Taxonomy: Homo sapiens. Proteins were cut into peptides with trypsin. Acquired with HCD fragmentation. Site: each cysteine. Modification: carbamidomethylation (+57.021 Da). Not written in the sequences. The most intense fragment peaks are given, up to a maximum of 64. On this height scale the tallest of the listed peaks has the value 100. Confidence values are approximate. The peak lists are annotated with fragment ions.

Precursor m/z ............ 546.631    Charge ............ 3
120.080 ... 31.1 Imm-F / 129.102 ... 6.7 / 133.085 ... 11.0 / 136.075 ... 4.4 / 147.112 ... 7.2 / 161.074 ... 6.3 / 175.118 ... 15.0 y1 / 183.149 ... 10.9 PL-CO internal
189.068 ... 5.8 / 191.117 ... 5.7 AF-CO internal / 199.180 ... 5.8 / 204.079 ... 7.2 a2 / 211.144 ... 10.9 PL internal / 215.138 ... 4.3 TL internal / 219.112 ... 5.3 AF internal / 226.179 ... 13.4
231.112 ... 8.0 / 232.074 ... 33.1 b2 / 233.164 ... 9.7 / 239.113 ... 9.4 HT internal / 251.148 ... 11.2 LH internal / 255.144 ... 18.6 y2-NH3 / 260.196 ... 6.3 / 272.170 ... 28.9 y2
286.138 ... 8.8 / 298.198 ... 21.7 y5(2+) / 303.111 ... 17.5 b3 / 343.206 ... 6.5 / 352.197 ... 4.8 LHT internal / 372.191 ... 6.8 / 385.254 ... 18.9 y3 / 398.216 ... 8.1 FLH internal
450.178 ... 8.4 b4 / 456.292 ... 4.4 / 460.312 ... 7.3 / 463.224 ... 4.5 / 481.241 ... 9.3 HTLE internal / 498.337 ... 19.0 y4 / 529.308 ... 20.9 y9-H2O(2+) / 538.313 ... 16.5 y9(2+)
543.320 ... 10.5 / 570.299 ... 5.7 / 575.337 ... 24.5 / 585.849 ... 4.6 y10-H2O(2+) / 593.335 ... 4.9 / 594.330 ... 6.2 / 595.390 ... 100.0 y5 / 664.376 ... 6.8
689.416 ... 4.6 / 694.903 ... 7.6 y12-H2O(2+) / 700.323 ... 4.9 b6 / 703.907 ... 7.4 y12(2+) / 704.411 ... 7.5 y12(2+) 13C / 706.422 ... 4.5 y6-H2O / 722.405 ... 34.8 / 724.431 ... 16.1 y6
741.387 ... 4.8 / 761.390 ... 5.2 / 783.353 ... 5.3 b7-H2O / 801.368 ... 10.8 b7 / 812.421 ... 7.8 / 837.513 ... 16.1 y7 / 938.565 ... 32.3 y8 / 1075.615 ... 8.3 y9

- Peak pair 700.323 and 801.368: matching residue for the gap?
  The distance between the peaks is 101.045, which fits the residue mass of threonine (T), 101.048.

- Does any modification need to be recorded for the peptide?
  Yes; carbamylation on the N-terminus.

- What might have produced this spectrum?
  {"[+43.0058]-GMAFLHTLEPLIPR": "99%"}

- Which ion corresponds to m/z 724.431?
  The peak at m/z 724.431 is y6: the last 6 residues (EPLIPR), charge 1+.

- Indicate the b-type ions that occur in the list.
  b2, b3, b4, b6 and b7.

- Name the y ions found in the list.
  y1, y2, y3, y4, y5, y6, y7, y8, y9 and y12.

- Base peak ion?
  Peak m/z 595.390 -> y5: the last 5 residues (PLIPR), charge 1+.